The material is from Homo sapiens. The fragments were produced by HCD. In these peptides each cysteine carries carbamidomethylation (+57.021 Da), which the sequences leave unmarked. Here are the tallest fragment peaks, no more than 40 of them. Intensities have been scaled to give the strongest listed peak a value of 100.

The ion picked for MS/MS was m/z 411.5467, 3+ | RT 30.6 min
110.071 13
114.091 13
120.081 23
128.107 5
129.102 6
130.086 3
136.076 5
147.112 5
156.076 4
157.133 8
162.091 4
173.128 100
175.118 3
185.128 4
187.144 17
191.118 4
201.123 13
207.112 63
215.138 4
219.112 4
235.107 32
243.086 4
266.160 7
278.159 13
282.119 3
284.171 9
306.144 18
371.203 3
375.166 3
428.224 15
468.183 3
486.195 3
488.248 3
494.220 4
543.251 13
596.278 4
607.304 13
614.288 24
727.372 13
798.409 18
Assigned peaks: 110.071 [Imm-H]; 120.081 [Imm-F]; 129.102 [y(1)-H2O]; 130.086 [y(1)-NH3]; 147.112 [y(1)]; 157.133 [internal AL-CO]; 173.128 [a(2)]; 185.128 [internal AL]; 191.118 [internal FA-CO]; 201.123 [b(2)]; 207.112 [internal SF-CO]; 219.112 [internal FA]; 235.107 [internal SF]; 266.160 [y(2)-H2O]; 282.119 [internal GSH]; 284.171 [y(2)]; 306.144 [internal SFA]; 371.203 [y(3)]; 428.224 [y(4)]; 488.248 [b(5)-H2O]; 543.251 [y(5)]; 596.278 [y(6)-H2O]; 614.288 [y(6)]; 727.372 [y(7)]; 798.409 [y(8)]
Assignment: SLSFALADGSHK
Conf.: 0.99
Modified residues: none
Elemental formula: C54H85N15O18
Calculated mass: 1231.6197 Da
Precursor mass error: -1.2 ppm
Share of listed intensity explained: 81%
Protein match: 2',5'-phosphodiesterase 12 (PDE12, Q6L8Q7)
Location: 50-61
Observed mass: 1231.618 Da
Residues the ladder does not order: S1-L2, S3-F4